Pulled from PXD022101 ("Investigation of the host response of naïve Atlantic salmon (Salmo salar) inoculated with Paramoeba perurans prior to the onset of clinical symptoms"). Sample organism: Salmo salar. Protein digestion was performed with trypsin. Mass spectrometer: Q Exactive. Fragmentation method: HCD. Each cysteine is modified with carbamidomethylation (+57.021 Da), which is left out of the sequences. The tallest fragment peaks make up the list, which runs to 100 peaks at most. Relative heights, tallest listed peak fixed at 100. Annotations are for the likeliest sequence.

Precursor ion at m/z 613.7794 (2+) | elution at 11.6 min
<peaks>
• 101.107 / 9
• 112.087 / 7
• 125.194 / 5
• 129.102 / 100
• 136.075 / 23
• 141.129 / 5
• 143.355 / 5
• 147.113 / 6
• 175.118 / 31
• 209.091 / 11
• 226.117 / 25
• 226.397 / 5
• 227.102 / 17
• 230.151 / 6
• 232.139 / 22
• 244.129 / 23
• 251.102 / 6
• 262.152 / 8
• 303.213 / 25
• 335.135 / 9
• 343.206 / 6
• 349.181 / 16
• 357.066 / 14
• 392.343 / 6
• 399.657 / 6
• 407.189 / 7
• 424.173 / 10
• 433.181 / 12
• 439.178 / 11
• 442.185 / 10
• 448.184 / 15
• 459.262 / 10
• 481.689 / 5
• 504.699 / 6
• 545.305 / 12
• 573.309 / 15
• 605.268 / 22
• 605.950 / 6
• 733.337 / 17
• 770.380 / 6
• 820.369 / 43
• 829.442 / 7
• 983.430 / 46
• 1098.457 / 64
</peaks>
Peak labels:
- y1, 175.12
- y2, 232.14
- y4, 459.26
- y5, 573.31
- y6, 733.34
- y7, 820.37
- y8, 983.43
- y9, 1098.46
- b2, 244.13
- b3, 407.19
- b2-H2O, 226.12
- b2-NH3, 227.10
- a1, 101.11
- prec-NH3++, 605.27
- YS internal, 251.10
- immonium R-NH3, 112.09
- immonium Y, 136.08
First choice: KDYSCNNIGR
Posterior probability: 99%
PTMs: only the fixed ones
Molecular formula: C49H79N17O18S
Cleavages seen: 8 of 9
Protein: Complement C4-B (LOC106581002, A0A1S3NRS7)
Measured neutral mass: 1225.544 Da